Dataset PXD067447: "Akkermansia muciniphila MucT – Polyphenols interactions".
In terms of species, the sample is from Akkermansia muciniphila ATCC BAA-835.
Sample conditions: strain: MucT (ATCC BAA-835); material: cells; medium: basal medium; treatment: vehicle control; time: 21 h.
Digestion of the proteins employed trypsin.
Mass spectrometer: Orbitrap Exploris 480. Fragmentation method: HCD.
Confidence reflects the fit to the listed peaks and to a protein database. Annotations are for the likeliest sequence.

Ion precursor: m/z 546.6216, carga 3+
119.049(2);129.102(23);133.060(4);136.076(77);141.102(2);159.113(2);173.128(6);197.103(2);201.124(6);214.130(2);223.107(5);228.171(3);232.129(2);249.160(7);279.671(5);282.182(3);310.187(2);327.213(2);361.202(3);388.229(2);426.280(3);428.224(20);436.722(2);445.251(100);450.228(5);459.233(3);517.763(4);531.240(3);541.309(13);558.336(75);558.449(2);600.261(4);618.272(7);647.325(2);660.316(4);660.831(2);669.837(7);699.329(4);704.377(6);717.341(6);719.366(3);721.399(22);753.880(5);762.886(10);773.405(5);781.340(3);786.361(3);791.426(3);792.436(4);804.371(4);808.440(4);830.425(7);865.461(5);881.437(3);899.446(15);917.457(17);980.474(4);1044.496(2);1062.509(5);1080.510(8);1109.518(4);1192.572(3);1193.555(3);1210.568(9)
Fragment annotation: y1 at 133.06 | y2 at 232.13 | y3 at 388.23 | y4 at 445.25 | y5 at 558.34 | y5++ at 279.67 | y6 at 721.40 | y6++ at 361.20 | y7 at 808.44 | y8 at 865.46 | y9 at 980.47 | y10 at 1109.52 | y11 at 1210.57 | y12++ at 669.84 | y13++ at 719.37 | y14++ at 762.89 | b2 at 201.12 | b7 at 773.41 | b8 at 830.43 | b9 at 917.46 | b9++ at 459.23 | b10 at 1080.51 | y4-NH3 at 428.22 | y5-NH3 at 541.31 | y6-NH3 at 704.38 | y11-NH3 at 1193.56 | y12-H2O++ at 660.83 | y14-H2O++ at 753.88 | b3-H2O at 282.18 | b9-H2O at 899.45 | b9-H2O++ at 450.23 | b10-H2O at 1062.51 | a2 at 173.13 | int(GR) at 214.13 | int(VK) at 228.17 | int(LGR) at 327.21 | int(LGRV) at 426.28 | imm. Y at 136.08
Top candidate: ISVKTEDGSYLGRVN
Estimated confidence: 0.99
Mods: none
Theoretical neutral mass: 1636.8420 Da
Error: +0.6 ppm
Matched intensity: 82%
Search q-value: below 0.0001
Species: Akkermansia muciniphila